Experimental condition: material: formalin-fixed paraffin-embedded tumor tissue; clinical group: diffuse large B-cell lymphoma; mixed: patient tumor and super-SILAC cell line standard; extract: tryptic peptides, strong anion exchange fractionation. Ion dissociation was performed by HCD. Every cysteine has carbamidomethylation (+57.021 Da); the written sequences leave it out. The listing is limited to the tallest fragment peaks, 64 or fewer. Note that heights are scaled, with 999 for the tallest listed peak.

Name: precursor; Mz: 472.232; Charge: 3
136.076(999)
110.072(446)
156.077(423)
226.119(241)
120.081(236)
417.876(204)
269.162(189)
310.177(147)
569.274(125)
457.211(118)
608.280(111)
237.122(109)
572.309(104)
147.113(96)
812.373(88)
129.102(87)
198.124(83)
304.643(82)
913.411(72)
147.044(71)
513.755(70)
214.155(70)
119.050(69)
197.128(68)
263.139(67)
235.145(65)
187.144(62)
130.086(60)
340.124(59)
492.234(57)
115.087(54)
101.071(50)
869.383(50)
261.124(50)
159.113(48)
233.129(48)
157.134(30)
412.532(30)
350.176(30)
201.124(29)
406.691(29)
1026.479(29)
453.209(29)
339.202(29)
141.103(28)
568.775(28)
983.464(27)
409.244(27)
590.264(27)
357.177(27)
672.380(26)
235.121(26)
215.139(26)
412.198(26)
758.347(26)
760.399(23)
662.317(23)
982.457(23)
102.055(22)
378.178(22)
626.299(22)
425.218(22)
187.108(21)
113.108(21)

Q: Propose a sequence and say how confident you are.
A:
1) YPQLTGFHSDLH	almost certain

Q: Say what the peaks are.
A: 156.077 -> y1 | 269.162 -> y2 | 608.280 -> y5 | 304.643 -> y5^2 | 378.178 -> y6^2 | 812.373 -> y7 | 406.691 -> y7^2 | 913.411 -> y8 | 457.211 -> y8^2 | 513.755 -> y9^2 | 417.876 -> y11^3 | 261.124 -> b2 | 453.209 -> y4-H2O | 590.264 -> y5-H2O | 568.775 -> y10-H2O^2 | 569.274 -> y10-NH3^2 | 233.129 -> a2 | 187.144 -> internal LT-CO | 197.128 -> internal LT-H2O | 198.124 -> internal PQ-CO | 215.139 -> internal LT | 226.119 -> internal PQ | 339.202 -> internal PQL | 340.124 -> internal HSD | 101.071 -> imm Q | 110.072 -> imm H | 120.081 -> imm F | 136.076 -> imm Y